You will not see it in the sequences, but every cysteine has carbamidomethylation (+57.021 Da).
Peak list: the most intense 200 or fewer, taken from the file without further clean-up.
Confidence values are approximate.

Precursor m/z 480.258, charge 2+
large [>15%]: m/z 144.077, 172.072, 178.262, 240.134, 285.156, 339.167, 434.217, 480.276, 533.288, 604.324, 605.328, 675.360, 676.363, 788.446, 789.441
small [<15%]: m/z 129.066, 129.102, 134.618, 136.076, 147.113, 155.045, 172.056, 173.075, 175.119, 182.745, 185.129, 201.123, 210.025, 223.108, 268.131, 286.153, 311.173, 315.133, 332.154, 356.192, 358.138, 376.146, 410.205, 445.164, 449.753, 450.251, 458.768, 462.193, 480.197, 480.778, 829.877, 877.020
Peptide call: [Carbamyl]-QIAAVMQR [80%]
Fragment matches: 144.08 -> a1 | 172.07 -> b1 | 173.08 -> b1 isotope | 175.12 -> y1 | 185.13 -> int. IA | 268.13 -> b2-NH3 | 285.16 -> b2 | 286.15 -> y2-NH3 | 339.17 -> b3-NH3 | 356.19 -> b3 | 410.21 -> b4-NH3 | 434.22 -> y3 | 533.29 -> y4 | 604.32 -> y5 | 605.33 -> y5 isotope | 675.36 -> y6 | 676.36 -> y6 isotope | 788.45 -> y7

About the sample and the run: The sample was obtained from Mus musculus. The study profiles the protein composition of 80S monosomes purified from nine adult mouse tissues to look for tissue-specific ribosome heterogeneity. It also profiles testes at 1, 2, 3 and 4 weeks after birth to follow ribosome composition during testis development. Sample details: material: brain; time: adult; extract: 80S ribosome (monosome) proteins. Digestion: trypsin. Instrument used: Orbitrap Fusion Lumos. Fragmentation used: HCD.